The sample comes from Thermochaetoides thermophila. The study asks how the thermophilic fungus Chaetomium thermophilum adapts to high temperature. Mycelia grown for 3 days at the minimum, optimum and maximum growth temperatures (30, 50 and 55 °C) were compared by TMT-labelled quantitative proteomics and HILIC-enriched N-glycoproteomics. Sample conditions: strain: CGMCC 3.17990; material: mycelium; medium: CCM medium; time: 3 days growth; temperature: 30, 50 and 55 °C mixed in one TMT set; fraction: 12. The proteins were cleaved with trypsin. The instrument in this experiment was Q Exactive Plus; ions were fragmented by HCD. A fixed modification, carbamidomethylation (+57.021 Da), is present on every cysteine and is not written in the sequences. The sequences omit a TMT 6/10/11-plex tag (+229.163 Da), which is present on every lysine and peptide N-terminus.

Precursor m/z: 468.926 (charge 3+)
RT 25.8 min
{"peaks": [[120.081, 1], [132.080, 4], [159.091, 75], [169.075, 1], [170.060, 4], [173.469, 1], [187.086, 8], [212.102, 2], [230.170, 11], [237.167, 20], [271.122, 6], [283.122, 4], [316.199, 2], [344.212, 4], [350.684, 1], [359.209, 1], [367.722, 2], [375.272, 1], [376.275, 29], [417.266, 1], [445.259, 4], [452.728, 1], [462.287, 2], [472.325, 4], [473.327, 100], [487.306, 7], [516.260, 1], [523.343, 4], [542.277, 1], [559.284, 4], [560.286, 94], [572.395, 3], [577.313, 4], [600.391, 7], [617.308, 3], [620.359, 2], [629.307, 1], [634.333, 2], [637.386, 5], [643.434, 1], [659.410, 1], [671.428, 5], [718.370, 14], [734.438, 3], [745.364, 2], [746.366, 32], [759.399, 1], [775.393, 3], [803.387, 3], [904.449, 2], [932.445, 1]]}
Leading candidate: NTDWWPK
Posterior probability: 98%
Modified residues: only the fixed ones
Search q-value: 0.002
Source protein: Catalase-peroxidase (katG, G0SFS6)
Location: 18-24
Species: Chaetomium thermophilum
Neutral mass: 1403.756 Da
Ion assignments:
159.09	imm. W
230.17	cleaved tag
237.17	y2++
344.21	b1
376.28	y1
417.27	a2
445.26	b2
473.33	y2
542.28	b3-H2O
560.29	b3
659.41	y3
718.37	a4
746.37	b4
904.45	a5
932.45	b5
Apparently also in the isolation window: LGSIAPNFK, charge 3, m/z 468.96; its peaks: b3 487.31, y2 523.34, b4 600.39, y3 637.39, b5 671.43, y4 734.44